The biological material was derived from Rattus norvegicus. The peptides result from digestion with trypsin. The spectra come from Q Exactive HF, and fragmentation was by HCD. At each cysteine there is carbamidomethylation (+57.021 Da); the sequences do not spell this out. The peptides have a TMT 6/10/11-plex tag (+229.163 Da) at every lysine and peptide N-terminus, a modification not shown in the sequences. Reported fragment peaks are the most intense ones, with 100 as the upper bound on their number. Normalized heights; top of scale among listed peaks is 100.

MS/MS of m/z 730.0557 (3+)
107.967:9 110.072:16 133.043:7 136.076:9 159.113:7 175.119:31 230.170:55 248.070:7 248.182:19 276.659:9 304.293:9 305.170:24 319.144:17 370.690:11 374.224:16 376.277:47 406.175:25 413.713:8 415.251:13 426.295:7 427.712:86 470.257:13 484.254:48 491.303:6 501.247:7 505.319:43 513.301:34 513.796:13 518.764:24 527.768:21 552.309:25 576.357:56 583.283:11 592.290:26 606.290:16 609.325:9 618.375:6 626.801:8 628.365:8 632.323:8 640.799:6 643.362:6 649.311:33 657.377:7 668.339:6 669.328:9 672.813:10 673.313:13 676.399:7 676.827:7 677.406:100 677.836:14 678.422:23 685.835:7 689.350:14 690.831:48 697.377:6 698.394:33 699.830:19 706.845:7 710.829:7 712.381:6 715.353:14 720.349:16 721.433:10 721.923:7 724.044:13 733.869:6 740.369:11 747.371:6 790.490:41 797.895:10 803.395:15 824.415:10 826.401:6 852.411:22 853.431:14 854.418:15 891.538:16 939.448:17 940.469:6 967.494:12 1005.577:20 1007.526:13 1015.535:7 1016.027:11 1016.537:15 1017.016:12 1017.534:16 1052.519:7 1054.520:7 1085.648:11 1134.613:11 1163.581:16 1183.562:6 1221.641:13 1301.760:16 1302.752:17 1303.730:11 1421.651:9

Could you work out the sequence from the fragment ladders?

The neutral mass calculated from the precursor m/z 730.0557 and charge 3+ is 2187.145 Da.

y fragments, read from the C-terminus, starting with one water and one proton (19.018):
y1 376.277: +357.259 = K(+229.16)
y2 505.319: +129.042 = E
y3 576.357: +71.038 = A
y4 677.406: +101.049 = T
y5 790.490: +113.084 = L/I
y6 891.538: +101.048 = T
y7 1005.577: +114.039 = N
y8 1134.613: +129.036 = E
y9 1221.641: +87.028 = S
What is left from the last y ion to MH+: 966.51 = an unread stretch

Reading from the N-terminal end, the b series starts at a proton (1.007):
b 415.251: +414.244 = a gap that could be A + N, or G + Q, after taking off the terminal +229.16
b 552.309: +137.058 = H
b 609.325: +57.016 = G
b 740.369: +131.044 = M
b 854.418: +114.049 = N
b 967.494: +113.076 = L/I
b 1054.520: +87.026 = S
b 1183.562: +129.042 = E

That gives [gap 414.244]HGMNLSENTLTAEK; these steps do not settle the rest. Each L may be isoleucine.

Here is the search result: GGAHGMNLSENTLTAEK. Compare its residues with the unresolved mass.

414.244 Da is [+229.1629]-GGA, whose residues add up to 414.243.
Whole peptide: calculated 2187.136 Da, measured 2187.145.

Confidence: very strong
Ion assignments: 677.41 [y4] | 427.71 [b7(2+)] | 576.36 [y3] | 230.17 [tag ion] | 484.25 [b8(2+)] | 690.83 [b12-H2O(2+)] | 376.28 [y1] | 505.32 [y2] | 790.49 [y5] | 649.31 [b11(2+)] | 592.29 [b10(2+)] | 552.31 [b4] | 305.17 [b5(2+)] | 518.76 [b9-H2O(2+)] | 527.77 [b9(2+)] | 1005.58 [y7] | 699.83 [b12(2+)] | 891.54 [y6] | 110.07 [H immonium] | 854.42 [b7] | 724.04 [precursor-H2O(3+)] | 415.25 [b3] | 1221.64 [y9] | 967.49 [b8] | 583.28 [b10-H2O(2+)] | 1134.61 [y8] | 370.69 [b6(2+)] | 740.37 [b6] | 797.90 [b14-H2O(2+)] | 276.66 [b4(2+)] | 609.33 [b5] | 1054.52 [b9] | 640.80 [b11-NH3(2+)] | 712.38 [a6] | 1183.56 [b10] | 747.37 [b13-H2O(2+)]